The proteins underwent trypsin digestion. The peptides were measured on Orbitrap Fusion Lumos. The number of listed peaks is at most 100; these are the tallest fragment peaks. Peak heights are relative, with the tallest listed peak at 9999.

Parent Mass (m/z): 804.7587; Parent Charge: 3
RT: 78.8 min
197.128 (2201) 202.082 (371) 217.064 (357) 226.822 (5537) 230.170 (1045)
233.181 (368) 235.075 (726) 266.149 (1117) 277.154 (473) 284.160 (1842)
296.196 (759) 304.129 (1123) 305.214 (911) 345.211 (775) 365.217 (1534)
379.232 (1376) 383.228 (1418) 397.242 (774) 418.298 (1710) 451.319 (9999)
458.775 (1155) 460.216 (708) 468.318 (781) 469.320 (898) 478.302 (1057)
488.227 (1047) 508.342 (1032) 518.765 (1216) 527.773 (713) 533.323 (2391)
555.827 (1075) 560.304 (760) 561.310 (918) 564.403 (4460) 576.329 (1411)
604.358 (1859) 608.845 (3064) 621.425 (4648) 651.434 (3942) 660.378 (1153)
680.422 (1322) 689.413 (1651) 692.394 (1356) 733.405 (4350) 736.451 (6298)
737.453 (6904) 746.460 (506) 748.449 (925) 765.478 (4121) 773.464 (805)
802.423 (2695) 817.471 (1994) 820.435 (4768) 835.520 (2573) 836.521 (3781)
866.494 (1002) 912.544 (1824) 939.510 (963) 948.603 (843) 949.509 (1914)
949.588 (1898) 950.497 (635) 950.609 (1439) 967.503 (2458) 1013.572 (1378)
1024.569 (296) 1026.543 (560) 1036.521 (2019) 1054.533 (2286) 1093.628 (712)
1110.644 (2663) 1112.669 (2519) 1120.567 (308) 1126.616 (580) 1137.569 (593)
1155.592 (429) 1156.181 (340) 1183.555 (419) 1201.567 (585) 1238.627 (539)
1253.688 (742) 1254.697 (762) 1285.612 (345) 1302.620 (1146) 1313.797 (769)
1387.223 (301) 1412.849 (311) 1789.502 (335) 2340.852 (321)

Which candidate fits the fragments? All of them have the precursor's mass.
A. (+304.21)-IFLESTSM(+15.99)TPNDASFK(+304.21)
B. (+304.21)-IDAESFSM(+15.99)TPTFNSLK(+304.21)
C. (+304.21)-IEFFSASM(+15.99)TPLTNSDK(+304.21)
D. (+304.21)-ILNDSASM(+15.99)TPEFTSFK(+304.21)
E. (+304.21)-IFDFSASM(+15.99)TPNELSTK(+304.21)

Pick B, (+304.21)-IDAESFSM(+15.99)TPTFNSLK(+304.21). A count of matched b and y ions gives 2 for A, 16 for B, 2 for C, 2 for D and 2 for E.

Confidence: secure, 99%
Peak assignments: 305.21 [cleaved tag] | 418.30 [b1] | 451.32 [y1] | 460.22 [PTFN internal] | 533.32 [b2] | 555.83 [y7++] | 564.40 [y2] | 604.36 [b3] | 651.43 [y3] | 733.41 [b4] | 748.45 [y4-NH3] | 765.48 [y4] | 802.42 [b5-H2O] | 820.44 [b5] | 912.54 [y5] | 939.51 [a6] | 967.50 [b6] | 1026.54 [a7] | 1036.52 [b7-H2O] | 1054.53 [b7] | 1093.63 [y7-NH3] | 1110.64 [y7] | 1137.57 [b8-CH4SO] | 1183.56 [b8-H2O] | 1201.57 [b8] | 1238.63 [b9-CH4SO] | 1302.62 [b9]